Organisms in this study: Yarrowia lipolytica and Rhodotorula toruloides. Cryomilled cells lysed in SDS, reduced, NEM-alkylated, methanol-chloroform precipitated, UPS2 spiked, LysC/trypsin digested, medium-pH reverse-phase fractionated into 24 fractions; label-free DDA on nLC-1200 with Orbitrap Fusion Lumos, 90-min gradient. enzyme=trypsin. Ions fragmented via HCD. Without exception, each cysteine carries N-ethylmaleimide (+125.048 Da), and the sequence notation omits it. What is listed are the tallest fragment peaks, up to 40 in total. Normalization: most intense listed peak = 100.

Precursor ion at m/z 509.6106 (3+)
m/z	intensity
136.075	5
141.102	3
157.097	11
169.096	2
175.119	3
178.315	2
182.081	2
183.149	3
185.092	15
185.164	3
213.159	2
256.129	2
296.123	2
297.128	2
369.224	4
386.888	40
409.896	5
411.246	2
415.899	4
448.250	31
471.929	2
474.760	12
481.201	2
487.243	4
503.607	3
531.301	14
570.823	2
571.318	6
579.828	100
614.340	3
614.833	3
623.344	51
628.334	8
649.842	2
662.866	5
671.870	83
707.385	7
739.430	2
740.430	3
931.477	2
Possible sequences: {"(ac)-AAPSPLAQSHRPPR": "99%"}
Error: -0.9 ppm
Intensity explained: 82%
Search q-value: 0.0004
Precursor neutral mass: 1525.810 Da
Order taken from the database: A7-R11
Explained peaks:
175.12  y_1
369.22  y_3
474.76  y_8++
531.30  y_9++
579.83  y_10++
623.34  y_11++
415.90  y_11+++
671.87  y_12++
448.25  y_12+++
707.39  y_13++
471.93  y_13+++
185.09  b_2
628.33  b_12++
931.48  y_8-NH3
570.82  y_10-H2O++
571.32  y_10-NH3++
614.34  y_11-H2O++
614.83  y_11-NH3++
662.87  y_12-H2O++
157.10  a_2
503.61  precursor-H2O+++
141.10  int(AP-CO)
169.10  int(AP)
256.13  int(APS)